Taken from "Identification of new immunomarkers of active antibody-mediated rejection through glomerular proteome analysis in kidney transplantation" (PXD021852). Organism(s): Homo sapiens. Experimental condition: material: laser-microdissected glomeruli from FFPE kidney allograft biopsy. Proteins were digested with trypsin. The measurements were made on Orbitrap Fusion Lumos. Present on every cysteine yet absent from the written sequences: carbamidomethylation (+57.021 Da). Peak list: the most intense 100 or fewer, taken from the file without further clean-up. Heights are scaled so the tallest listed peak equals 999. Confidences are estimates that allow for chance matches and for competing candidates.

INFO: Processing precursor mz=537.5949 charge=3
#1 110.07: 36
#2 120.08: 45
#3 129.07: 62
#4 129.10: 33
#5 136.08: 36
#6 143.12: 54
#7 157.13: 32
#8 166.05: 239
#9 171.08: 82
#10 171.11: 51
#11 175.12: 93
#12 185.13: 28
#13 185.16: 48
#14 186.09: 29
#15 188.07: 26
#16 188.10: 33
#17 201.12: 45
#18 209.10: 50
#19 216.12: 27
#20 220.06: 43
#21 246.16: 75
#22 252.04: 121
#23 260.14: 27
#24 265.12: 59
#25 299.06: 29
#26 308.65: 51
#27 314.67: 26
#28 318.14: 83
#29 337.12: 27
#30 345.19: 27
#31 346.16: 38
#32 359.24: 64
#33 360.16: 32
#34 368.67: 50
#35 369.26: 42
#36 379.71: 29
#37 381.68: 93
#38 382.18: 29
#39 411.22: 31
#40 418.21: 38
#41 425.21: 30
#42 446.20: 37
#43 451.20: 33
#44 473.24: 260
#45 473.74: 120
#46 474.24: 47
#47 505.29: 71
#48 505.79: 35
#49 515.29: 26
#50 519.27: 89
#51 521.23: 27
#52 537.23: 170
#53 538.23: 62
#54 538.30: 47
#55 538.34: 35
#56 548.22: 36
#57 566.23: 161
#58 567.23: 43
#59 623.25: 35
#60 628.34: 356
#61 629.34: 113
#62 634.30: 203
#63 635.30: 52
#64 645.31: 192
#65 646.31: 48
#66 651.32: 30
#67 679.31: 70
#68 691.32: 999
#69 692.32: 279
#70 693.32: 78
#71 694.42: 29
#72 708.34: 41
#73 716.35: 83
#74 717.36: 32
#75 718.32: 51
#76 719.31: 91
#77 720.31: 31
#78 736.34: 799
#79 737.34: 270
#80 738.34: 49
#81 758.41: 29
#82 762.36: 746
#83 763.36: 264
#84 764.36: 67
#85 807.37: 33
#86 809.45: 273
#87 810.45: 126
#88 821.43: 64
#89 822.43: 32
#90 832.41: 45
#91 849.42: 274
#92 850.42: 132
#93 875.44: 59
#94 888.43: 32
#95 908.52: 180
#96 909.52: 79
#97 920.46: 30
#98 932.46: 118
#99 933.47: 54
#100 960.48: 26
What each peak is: 110.07 = immonium H, 129.07 = internal-AG, 143.12 = internal-LG-CO, 157.13 = internal-LA-CO, 171.11 = internal-LG, 175.12 = y1+, 185.13 = internal-LA, 209.10 = b2+, 246.16 = y2+, 260.14 = y4++, 308.65 = y5-H2O++, 346.16 = y6++, 359.24 = y3+, 360.16 = b7-NH3++, 368.67 = b7++, 381.68 = y7++, 382.18 = y7++ 13C, 425.21 = b8++, 451.20 = b4+, 519.27 = y4+, 548.22 = b5-H2O+, 566.23 = b5+, 567.23 = b5+ 13C, 634.30 = y5+, 635.30 = y5+ 13C, 651.32 = a6+, 679.31 = b6+, 691.32 = y6+, 692.32 = y6+ 13C, 693.32 = y6+ 13C2, 708.34 = a7+, 718.32 = b7-H2O+, 719.31 = b7-NH3+, 720.31 = b7-NH3+ 13C, 736.34 = b7+, 737.34 = b7+ 13C, 738.34 = b7+ 13C2, 762.36 = y7+, 763.36 = y7+ 13C, 764.36 = y7+ 13C2, 821.43 = a8+, 822.43 = a8+ 13C, 849.42 = b8+, 850.42 = b8+ 13C, 875.44 = y8+, 920.46 = b9+, 932.46 = y9+, 933.47 = y9+ 13C
Sequence: AHNQDLGLAGS[+27.9949]CLAR - fairly confident, 90%
PTMs: formylation on S11
Elemental formula: C65H107N23O23S
Theoretical neutral mass: 1609.7631 Da
Mass error: -0.1 ppm
Share of listed intensity explained: 61%
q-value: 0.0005
From protein: Collagen alpha-2(IV) chain (COL4A2, P08572)
Residues: 1526-1540
Taxon: Homo sapiens
Order not fixed by the main ion series: A1-H2, N3-Q4